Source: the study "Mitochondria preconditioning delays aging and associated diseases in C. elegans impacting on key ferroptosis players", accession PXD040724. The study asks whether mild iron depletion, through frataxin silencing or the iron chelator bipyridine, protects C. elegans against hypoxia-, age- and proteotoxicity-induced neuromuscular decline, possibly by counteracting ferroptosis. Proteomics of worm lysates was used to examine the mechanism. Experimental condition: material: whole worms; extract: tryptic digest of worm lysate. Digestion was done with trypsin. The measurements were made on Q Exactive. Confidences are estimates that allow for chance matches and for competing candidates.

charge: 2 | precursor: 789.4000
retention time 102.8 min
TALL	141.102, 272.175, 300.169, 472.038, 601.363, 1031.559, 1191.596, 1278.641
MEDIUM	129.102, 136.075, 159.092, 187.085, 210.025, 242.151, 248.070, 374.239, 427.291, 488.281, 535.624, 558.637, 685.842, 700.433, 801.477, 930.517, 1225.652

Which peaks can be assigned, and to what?
- y4, 374.239
- y5, 488.281
- y6, 601.363
- y7, 700.433
- y8, 801.477
- y9, 930.517
- y10, 1031.559
- y11, 1191.596
- y12, 1278.641
- b2, 300.169
- y1-H2O, 129.102
- a2, 272.175
- int SC[Carbamidomethyl], 248.070
- W immonium, 159.092

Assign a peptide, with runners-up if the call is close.
- LWSC[Carbamidomethyl]TETVLNGGIK (high)

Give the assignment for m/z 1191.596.
m/z 1191.596 corresponds to y11, i.e. the last 11 residues (CTETVLNGGIK), charge 1+.